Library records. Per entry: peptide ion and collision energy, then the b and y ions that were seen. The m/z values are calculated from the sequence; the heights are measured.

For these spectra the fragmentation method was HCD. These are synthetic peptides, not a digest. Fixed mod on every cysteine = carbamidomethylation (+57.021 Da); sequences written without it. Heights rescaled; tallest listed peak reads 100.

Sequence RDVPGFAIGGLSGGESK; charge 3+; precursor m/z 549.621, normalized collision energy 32
147.11 2 y1
234.14 8 y2
263.14 1 b5²⁺
272.14 1 b2
282.63 1 y6²⁺
336.68 6 b6²⁺
339.18 1 y7²⁺
363.19 2 y3
371.20 4 b3
372.20 12 b7²⁺
420.21 4 y4
428.74 2 b8²⁺
452.74 2 y10²⁺
457.25 3 b9²⁺
477.23 16 y5
485.76 1 b10²⁺
525.28 24 b5
542.30 1 b11²⁺
564.26 32 y6
585.82 1 b12²⁺
672.35 45 b6
677.35 7 y7
734.37 26 y8
743.38 100 b7
791.39 84 y9
856.47 6 b8
904.47 10 y10
913.49 3 b9
970.51 12 b10
975.51 2 y11

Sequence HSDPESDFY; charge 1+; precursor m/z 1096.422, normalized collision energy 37
182.08 4 y1
225.10 86 b2
329.15 18 y2
340.13 100 b3
437.18 5 b4
444.18 2 y3
531.21 3 y4
566.22 11 b5
653.25 3 b6
757.30 7 y6
768.28 12 b7
915.35 1 b8

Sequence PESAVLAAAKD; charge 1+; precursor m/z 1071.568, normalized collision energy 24
314.13 3 b3
385.17 7 b4
475.25 22 y5
484.24 18 b5
588.34 24 y6
597.32 25 b6
668.36 48 b7
687.40 5 y7
739.40 68 b8
758.44 4 y8
810.44 100 b9
845.47 15 y9
938.53 86 b10

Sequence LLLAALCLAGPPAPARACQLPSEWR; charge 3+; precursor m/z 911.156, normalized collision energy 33
175.12 13 y1
227.18 52 b2
340.26 21 b3
361.20 32 y2
394.21 1 y6²⁺
411.30 15 b4
458.24 6 y7²⁺
482.33 24 b5
490.24 1 y3
595.42 5 b6
651.82 1 y10²⁺
674.33 10 y5
735.87 13 y12²⁺
755.45 7 b7
771.39 2 y13²⁺
787.41 3 y6
819.91 7 y14²⁺
868.44 71 y15²⁺
896.95 100 y16²⁺
915.47 2 y7
932.47 73 y17²⁺
989.01 35 y18²⁺
1069.03 63 y19²⁺
1075.50 2 y8
1121.61 2 b22²⁺
1125.57 40 y20²⁺
1146.54 5 y9
1161.09 31 y21²⁺
1196.60 24 y22²⁺
1253.15 13 y23²⁺

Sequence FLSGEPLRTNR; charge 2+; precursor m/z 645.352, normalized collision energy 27
175.12 45 y1
261.16 29 b2
289.16 5 y2
348.19 6 b3
378.73 100 y6²⁺
390.21 9 y3
471.76 6 y8²⁺
515.28 26 y9²⁺
534.26 14 b5
558.30 5 b10²⁺
571.82 11 y10²⁺
756.45 15 y6
900.49 7 b8
1001.54 9 b9
1029.54 15 y9
1115.58 40 b10